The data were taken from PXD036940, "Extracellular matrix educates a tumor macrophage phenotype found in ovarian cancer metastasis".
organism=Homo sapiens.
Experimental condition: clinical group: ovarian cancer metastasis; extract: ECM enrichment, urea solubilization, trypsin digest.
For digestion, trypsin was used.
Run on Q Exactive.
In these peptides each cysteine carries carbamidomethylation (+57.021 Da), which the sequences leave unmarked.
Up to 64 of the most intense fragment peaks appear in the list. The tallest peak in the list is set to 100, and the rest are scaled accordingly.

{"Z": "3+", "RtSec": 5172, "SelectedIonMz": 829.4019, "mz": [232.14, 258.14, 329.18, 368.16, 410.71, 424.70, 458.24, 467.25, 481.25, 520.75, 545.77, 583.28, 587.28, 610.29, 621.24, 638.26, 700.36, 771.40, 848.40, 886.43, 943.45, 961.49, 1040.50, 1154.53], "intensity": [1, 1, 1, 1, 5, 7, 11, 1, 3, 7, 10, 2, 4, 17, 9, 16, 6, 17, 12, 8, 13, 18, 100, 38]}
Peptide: [+43.0058]-REHGDPLIEELNPGDALEPEGR, 85%
Modified residues: carbamylation on the N-terminus; Molecular formula: C104H164N32O39; Calculated monoisotopic mass: 2485.1833 Da; Intensity explained: 85%; Cleavages seen: 14 of 21; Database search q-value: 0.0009; Protein: Cartilage acidic protein 1 (CRTAC1, Q9NQ79)
Peak assignments:
m/z 232.14: y2
m/z 458.24: y4
m/z 587.28: y5
m/z 700.36: y6
m/z 771.40: y7
m/z 886.43: y8
m/z 943.45: y9
m/z 1040.50: y10
m/z 520.75: y10++
m/z 638.26: b5
m/z 368.16: b6++
m/z 848.40: b7
m/z 424.70: b7++
m/z 961.49: b8
m/z 481.25: b8++
m/z 545.77: b9++
m/z 610.29: b10++
m/z 621.24: b5-NH3
m/z 583.28: int. PGDALE